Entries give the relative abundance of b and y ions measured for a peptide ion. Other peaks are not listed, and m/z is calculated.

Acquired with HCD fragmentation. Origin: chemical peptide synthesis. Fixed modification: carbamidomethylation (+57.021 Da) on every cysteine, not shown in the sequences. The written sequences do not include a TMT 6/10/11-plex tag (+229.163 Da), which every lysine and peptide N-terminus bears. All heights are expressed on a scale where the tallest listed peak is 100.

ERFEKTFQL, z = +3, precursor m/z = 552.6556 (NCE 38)
[
132.102 / 71.4 "y1"
258.161 / 100.0 "b2 2+"
260.160 / 42.9 "y2"
331.695 / 14.3 "b3 2+"
359.213 / 57.1 "b1"
396.216 / 85.7 "b4 2+"
574.845 / 28.6 "b5 2+"
625.369 / 28.6 "b6 2+"
649.377 / 57.1 "y8 2+"
698.903 / 100.0 "b7 2+"
762.932 / 42.9 "b8 2+"
791.425 / 42.9 "b4"
865.534 / 28.6 "y5"
1141.646 / 14.3 "y7"
]

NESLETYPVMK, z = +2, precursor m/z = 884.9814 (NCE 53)
[
344.213 / 90.0 "b1"
376.276 / 29.0 "y1"
473.256 / 94.0 "b2"
507.316 / 22.0 "y2"
560.288 / 100.0 "b3"
606.385 / 7.0 "y3"
673.372 / 30.0 "b4"
703.437 / 7.0 "y4"
802.414 / 30.0 "b5"
903.462 / 5.0 "b6"
]

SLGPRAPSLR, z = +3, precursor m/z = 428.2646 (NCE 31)
[
175.119 / 91.0 "y1"
236.648 / 30.0 "y4 2+"
272.166 / 3.0 "y5 2+"
288.203 / 4.0 "y2"
317.202 / 20.0 "b1"
370.734 / 54.0 "b5 2+"
375.235 / 13.0 "y3"
398.743 / 3.0 "y7 2+"
406.253 / 18.0 "b6 2+"
427.254 / 8.0 "y8 2+"
430.286 / 33.0 "b2"
472.288 / 87.0 "y4"
483.796 / 13.0 "y9 2+"
487.308 / 86.0 "b3"
498.295 / 100.0 "b8 2+"
543.325 / 65.0 "y5"
554.837 / 72.0 "b9 2+"
995.584 / 7.0 "b8"
]

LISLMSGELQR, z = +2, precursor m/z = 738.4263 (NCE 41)
[
175.119 / 72.0 "y1"
303.178 / 11.0 "y2"
343.254 / 100.0 "b1"
416.262 / 35.0 "y3"
456.338 / 43.0 "b2"
543.370 / 47.0 "b3"
545.304 / 3.0 "y4"
602.326 / 10.0 "y5"
656.454 / 50.0 "b4"
689.358 / 15.0 "y6"
787.495 / 26.0 "b5"
820.398 / 19.0 "y7"
874.527 / 13.0 "b6"
931.548 / 19.0 "b7"
933.482 / 14.0 "y8"
1020.514 / 47.0 "y9"
1060.591 / 35.0 "b8"
1133.598 / 44.0 "y10"
1173.675 / 5.0 "b9"
1301.734 / 12.0 "b10"
]

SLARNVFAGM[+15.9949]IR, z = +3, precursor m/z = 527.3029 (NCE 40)
[
175.119 / 67.0 "y1"
288.203 / 19.0 "y2"
317.202 / 22.0 "b1"
329.216 / 31.0 "b4 2+"
386.237 / 17.0 "b5 2+"
430.286 / 33.0 "b2"
435.772 / 18.0 "b6 2+"
501.323 / 35.0 "b3"
509.306 / 26.0 "b7 2+"
544.824 / 18.0 "b8 2+"
563.297 / 9.0 "y5"
573.335 / 100.0 "b9 2+"
632.353 / 2.0 "y11 2+"
646.853 / 6.0 "b10 2+"
703.395 / 2.0 "b11 2+"
710.365 / 7.0 "y6"
771.467 / 2.0 "b5"
809.434 / 1.0 "y7"
1017.604 / 2.0 "b7"
1088.641 / 1.0 "b8"
1145.663 / 8.0 "b9"
]

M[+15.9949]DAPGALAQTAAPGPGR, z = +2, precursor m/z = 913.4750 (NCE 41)
[
175.119 / 33.0 "y1"
232.140 / 3.0 "y2"
329.193 / 17.0 "y3"
377.206 / 7.0 "b1"
386.215 / 12.0 "y4"
483.267 / 100.0 "y5"
492.233 / 33.0 "b2"
554.305 / 28.0 "y6"
555.307 / 4.0 "y12 2+"
563.270 / 14.0 "b3"
625.342 / 40.0 "y7"
632.344 / 2.0 "y14 2+"
717.344 / 5.0 "b5"
725.376 / 10.0 "y16 2+"
726.389 / 22.0 "y8"
788.381 / 13.0 "b6"
854.448 / 13.0 "y9"
901.465 / 6.0 "b7"
925.485 / 29.0 "y10"
972.502 / 4.0 "b8"
1038.569 / 16.0 "y11"
1109.606 / 12.0 "y12"
1166.628 / 18.0 "y13"
1263.680 / 79.0 "y14"
1334.718 / 93.0 "y15"
1449.745 / 19.0 "y16"
]

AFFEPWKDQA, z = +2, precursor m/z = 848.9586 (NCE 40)
[
301.207 / 100.0 "b1"
448.276 / 88.0 "b2"
487.269 / 2.0 "y6 2+"
595.344 / 53.0 "b3"
682.892 / 9.0 "b7 2+"
690.398 / 26.0 "y4"
724.387 / 72.0 "b4"
740.405 / 26.0 "b8 2+"
821.440 / 10.0 "b5"
876.478 / 10.0 "y5"
973.530 / 56.0 "y6"
1007.519 / 7.0 "b6"
1102.573 / 7.0 "y7"
1249.641 / 4.0 "y8"
1396.710 / 3.0 "y9"
]